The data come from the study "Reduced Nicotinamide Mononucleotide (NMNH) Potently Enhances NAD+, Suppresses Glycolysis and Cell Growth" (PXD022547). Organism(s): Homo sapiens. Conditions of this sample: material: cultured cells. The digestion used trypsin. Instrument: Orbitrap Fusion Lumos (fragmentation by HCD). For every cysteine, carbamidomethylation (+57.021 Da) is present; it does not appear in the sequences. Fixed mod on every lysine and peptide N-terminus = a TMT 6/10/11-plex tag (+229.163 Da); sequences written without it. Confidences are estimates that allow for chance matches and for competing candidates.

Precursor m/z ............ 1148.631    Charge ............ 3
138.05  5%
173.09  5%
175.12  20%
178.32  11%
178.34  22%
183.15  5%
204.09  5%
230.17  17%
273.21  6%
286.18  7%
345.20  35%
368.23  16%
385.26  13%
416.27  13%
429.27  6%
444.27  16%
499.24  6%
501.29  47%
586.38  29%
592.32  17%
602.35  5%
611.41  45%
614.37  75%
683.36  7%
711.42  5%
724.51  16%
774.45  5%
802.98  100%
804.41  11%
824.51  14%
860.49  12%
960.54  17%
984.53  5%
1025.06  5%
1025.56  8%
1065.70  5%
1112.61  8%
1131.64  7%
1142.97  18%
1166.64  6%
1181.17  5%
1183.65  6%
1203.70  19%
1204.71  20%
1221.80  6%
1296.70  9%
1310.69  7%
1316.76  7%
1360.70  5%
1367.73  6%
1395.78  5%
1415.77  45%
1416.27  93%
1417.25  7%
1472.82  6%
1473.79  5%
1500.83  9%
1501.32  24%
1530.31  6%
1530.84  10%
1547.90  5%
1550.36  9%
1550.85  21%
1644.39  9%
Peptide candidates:
1. DVGLPLCQALVEAEDGNPDRVLELLLPIR | 99%
Mods: only the fixed ones
Share of listed intensity explained: 81%
Bond coverage: 22 of 28
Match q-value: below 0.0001
Measured neutral mass: 3442.871 Da
Stretches of unproven order: A13-E14, N17-D19, V21-E23, P27-I28
Assignments: 802.98 [y14^2]; 1416.27 [y25^2 M+1]; 614.37 [b4]; 501.29 [b3]; 1415.77 [y25^2]; 611.41 [y10^2]; 345.20 [b1]; 586.38 [a4]; 1501.32 [y27^2 M+1]; 1550.85 [y28^2 M+1]; 175.12 [y1]; 1142.97 [precursor-NH3^3]; 960.54 [y17^2]; 230.17 [cleaved tag]; 444.27 [b2]; 724.51 [y6]; 368.23 [y3-NH3]; 824.51 [b6]; 385.26 [y3]; 416.27 [a2]; 860.49 [y15^2]; 1500.83 [y27^2]; 1550.36 [y28^2]; 1296.70 [b10]; 1112.61 [b8]; 1025.56 [y18^2 M+1]; 683.36 [int(PLCQAL)]; 1310.69 [y23^2]; 1417.25 [b24^2]; 1183.65 [b9]; 1530.31 [b26^2]; 1221.80 [y10]; 499.24 [int(PLCQ)]; 1166.64 [y21^2]; 1360.70 [b23^2]; 1025.06 [y18^2]; 1473.79 [b25^2]; 1395.78 [b11]; 1547.90 [y13]; 711.42 [b5]; 774.45 [y13^2]; 984.53 [b7]; 1065.70 [y9]